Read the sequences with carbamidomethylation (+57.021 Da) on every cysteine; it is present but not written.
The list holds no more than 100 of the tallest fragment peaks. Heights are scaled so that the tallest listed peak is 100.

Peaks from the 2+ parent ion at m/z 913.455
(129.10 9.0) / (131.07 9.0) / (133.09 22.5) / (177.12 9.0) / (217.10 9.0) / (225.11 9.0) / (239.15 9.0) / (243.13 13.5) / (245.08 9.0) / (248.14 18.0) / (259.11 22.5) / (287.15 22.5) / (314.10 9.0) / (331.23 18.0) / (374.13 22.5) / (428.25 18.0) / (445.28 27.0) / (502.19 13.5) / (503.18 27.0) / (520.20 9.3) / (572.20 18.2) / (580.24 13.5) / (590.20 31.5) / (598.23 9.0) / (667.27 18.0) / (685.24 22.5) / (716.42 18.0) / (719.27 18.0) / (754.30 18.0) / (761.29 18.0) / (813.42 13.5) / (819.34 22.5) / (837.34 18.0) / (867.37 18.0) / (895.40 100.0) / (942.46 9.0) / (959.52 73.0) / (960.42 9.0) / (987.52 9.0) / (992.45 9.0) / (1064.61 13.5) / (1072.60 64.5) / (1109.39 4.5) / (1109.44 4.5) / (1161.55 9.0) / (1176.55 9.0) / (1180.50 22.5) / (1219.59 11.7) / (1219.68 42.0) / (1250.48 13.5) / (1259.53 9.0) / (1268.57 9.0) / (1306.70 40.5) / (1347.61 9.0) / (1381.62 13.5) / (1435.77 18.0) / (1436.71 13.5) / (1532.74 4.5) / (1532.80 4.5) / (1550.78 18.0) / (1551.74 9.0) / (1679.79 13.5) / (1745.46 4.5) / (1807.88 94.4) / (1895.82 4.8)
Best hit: QFDESFINESAINAIK - confident
Theoretical neutral mass: 1824.8894 Da; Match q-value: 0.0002
Fragment ions:
129.10 y1-H2O
248.14 a2
259.11 b2-NH3
331.23 y3
374.13 b3-NH3
428.25 y4-NH3
445.28 y4
502.19 b4-H2O
503.18 b4-NH3
520.20 b4
590.20 b5-NH3
716.42 y7
754.30 b6
867.37 b7
959.52 y9
1072.60 y10
1219.68 y11
1268.57 b11
1306.70 y12
1381.62 b12
1435.77 y13
1532.74 y14-H2O
1550.78 y14
1679.79 b15

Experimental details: The biological source of the sample is Arabidopsis thaliana. The proteins had been digested by trypsin. Acquired on TripleTOF 5600.